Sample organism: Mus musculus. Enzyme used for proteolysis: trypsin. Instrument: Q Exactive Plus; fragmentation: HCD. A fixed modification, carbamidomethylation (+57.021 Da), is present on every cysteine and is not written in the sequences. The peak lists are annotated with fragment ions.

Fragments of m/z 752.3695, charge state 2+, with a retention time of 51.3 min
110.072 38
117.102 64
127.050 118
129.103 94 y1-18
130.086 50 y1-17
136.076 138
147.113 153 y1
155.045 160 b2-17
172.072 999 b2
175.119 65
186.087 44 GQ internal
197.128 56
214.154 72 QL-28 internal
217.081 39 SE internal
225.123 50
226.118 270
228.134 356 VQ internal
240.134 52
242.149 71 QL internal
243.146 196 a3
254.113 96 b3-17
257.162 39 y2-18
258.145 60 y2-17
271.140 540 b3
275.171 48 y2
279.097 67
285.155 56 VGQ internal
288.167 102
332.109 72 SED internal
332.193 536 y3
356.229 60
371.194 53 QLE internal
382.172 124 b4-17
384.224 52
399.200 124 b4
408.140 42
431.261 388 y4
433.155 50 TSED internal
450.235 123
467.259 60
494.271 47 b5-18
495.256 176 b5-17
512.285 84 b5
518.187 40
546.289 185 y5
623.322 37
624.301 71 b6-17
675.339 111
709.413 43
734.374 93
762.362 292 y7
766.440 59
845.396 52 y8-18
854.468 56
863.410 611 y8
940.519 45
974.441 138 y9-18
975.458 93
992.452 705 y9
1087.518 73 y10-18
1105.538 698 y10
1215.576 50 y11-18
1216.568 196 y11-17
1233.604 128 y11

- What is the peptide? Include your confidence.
  GNVQLETSEDVGQK (0.99)

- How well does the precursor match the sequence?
  The calculated m/z comes out at 752.3679, for an error of +2.1 ppm.

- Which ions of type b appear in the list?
  b2, b3, b4 and b5.

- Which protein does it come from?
  Inositol-trisphosphate 3-kinase A (Itpka, Q8R071), residues 149 to 162.